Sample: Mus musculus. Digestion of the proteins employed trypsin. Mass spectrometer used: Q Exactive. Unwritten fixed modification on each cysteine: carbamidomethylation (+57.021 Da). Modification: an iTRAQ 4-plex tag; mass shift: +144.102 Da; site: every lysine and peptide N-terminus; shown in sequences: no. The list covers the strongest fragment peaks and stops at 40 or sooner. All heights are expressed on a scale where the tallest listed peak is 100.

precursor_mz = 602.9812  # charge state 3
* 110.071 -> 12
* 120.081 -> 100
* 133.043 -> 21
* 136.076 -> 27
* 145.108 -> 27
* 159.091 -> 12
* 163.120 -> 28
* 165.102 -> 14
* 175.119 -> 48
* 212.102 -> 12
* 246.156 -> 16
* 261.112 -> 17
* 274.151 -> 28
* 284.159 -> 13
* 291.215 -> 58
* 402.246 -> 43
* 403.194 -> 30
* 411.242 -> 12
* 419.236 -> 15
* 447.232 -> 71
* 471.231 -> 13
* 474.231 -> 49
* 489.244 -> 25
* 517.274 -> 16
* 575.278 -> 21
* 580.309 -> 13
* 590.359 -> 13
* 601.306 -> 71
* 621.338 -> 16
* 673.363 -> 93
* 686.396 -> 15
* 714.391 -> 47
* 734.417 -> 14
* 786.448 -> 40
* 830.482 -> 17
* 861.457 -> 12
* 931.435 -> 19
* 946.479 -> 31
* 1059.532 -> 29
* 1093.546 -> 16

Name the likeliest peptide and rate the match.
SSQPGIFCIGVDLNR (confident)

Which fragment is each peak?
  120.08 F immonium
  673.36 y6
  601.31 b5
  447.23 b3
  175.12 y1
  714.39 b6
  402.25 y3
  786.45 y7
  946.48 y8
  145.11 intact tag
  133.04 C(cam) immonium
  517.27 y4
  1093.55 y9
  419.24 a3
  686.40 a6
  861.46 b7

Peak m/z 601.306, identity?
That peak, m/z 601.306, is b5: the first 5 residues (SSQPG), charge 1+.

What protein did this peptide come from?
Carboxypeptidase A5 (Cpa5, Q8R4H4), residues 258 to 272.

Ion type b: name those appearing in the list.
b3, b5, b6 and b7.

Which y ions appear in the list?
y1, y3, y4, y6, y7, y8 and y9.